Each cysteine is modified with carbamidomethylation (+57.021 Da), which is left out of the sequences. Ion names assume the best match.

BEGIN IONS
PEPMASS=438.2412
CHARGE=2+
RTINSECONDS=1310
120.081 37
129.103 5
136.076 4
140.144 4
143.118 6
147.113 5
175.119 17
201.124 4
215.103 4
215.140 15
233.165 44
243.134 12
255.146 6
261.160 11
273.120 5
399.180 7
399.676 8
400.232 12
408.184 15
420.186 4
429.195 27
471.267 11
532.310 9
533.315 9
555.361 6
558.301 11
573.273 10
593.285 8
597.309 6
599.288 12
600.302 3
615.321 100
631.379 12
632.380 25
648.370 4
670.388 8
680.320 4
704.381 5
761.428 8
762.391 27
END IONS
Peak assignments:
y1 +R	175.119
y4 +GAP	400.232
y5 +A	471.267
y6 +S	558.301
y7 +G	615.321
y8 +F	762.391
b2 +LF	261.160
y2-NH3	255.146
y7-H2O	597.309
a2	233.165
int. GSAG	273.120
F immonium	120.081
First choice: LFGSAGAPR [99%]
Modified residues: none
Theoretical neutral mass: 874.4661 Da
Matched intensity: 54%
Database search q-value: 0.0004

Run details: Proteins were cut into peptides with trypsin. Precursors were fragmented using HCD; instrument: LTQ Orbitrap Elite.